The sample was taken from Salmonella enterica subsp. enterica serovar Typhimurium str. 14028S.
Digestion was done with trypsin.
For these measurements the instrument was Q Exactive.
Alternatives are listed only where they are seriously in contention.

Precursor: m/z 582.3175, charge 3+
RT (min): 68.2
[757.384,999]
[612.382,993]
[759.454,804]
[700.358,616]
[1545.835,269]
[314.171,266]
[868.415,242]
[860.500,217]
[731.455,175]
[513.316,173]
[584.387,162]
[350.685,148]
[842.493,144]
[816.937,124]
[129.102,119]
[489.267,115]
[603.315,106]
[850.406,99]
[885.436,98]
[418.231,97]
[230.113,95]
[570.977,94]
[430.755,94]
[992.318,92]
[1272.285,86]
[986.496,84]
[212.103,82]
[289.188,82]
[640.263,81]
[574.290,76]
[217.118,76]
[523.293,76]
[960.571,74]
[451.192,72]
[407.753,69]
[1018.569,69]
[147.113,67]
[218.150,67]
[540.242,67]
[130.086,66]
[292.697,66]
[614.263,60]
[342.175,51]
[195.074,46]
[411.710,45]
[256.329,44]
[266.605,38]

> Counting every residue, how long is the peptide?
17 residues.

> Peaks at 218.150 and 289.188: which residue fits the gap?
That is a gap of 71.038, so it matches alanine (A) (residue mass 71.037).

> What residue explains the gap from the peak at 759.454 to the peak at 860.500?
Observed 101.046, residue mass 101.048, matched to threonine (T).

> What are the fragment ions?
y1 at 147.113, y2 at 218.150, y3 at 289.188, y4 at 418.231, y5 at 489.267, y6 at 603.315, y7 at 700.358, y7++ at 350.685, y8 at 757.384, y9 at 885.436, y10 at 986.496, b5 at 513.316, b6 at 612.382, b7 at 759.454, b8 at 860.500, b8++ at 430.755, b10++ at 523.293, y1-H2O at 129.102, y1-NH3 at 130.086, y7-NH3++ at 342.175, y9-NH3 at 868.415, b8-H2O at 842.493, a6 at 584.387, a7 at 731.455, int. PN at 212.103, int. TQ at 230.113

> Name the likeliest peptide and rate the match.
SVRVAVFTQGPNAEAAK (confidence 0.99)

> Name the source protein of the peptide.
Large ribosomal subunit protein uL1 (rplA, P0A2A3, Salmonella typhimurium), residues 72 to 88; the same sequence is also encoded elsewhere (other genes: 4).

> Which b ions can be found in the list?
b5, b6, b7, b8 and b10.

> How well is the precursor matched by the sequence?
The computed m/z is 582.3162; the error is therefore +2.2 ppm.